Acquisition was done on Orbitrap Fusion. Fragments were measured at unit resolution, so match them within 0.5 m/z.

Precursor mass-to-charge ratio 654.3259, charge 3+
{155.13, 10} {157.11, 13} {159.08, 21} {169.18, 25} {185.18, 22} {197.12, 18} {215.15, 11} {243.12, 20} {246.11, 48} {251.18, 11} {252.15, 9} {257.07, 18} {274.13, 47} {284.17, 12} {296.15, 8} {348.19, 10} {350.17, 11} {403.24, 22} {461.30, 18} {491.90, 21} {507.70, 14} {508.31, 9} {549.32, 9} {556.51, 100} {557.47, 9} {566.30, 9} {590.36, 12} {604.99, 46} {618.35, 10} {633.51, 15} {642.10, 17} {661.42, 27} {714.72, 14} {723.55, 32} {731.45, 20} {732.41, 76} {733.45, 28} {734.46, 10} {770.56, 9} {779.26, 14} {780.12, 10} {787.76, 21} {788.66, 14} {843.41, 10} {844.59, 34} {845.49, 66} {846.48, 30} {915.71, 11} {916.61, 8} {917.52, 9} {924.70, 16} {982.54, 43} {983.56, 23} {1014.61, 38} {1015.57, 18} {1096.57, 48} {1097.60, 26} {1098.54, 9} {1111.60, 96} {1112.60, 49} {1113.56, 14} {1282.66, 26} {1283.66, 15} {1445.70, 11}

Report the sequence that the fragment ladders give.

Neutral precursor mass: 1959.956 Da, from m/z 654.3259 at charge 3+.

The y-ion series, read from the C-terminus, with a start of 19.018 (water plus a proton):
y? 185.18: +166.16 = a stretch that the mass alone does not identify
y? 348.19: +163.01 = Y
y? 461.30: +113.11 = L/I
y? 590.36: +129.06 = E
y? 661.42: +71.06 = A
y? 732.41: +70.99 = A
y? 845.49: +113.08 = L/I
y? 982.54: +137.05 = H
y? 1096.57: +114.03 = N
y? 1282.66: +186.09 = W
y? 1445.70: +163.04 = Y
Going from the last y ion to the whole peptide (MH+): 515.26 = a stretch that the mass alone does not identify

Reading, N- to C-terminus: <gap 515.26>YWNHLAAELY<gap 166.16> (unresolved stretches are given as masses). I and L are not distinguished.

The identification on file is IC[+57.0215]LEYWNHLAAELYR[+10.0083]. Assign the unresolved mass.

The gap of 515.26 is IC[+57.0215]LE, calculated 515.241.
The gap of 166.16 is R[+10.0083], calculated 166.109.
The whole peptide comes to 1959.954 Da, against 1959.956 measured.

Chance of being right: 99%
Fragment ions:
- y_1, 185.18
- y_2, 348.19
- y_3, 461.30
- y_4, 590.36
- y_5, 661.42
- y_6, 732.41
- y_7, 845.49
- y_8, 982.54
- y_8++, 491.90
- y_9, 1096.57
- y_10, 1282.66
- y_11, 1445.70
- y_11++, 723.55
- y_12++, 787.76
- y_13++, 844.59
- y_14++, 924.70
- b_2, 274.13
- a_2, 246.11
- y_10++ or b_10-H2O++, 642.10
- imm(W), 159.08
- y_6 13C, 733.45
- y_7 13C, 846.48
- y_8 13C, 983.56
- y_9 13C, 1097.60
- y_10 13C, 1283.66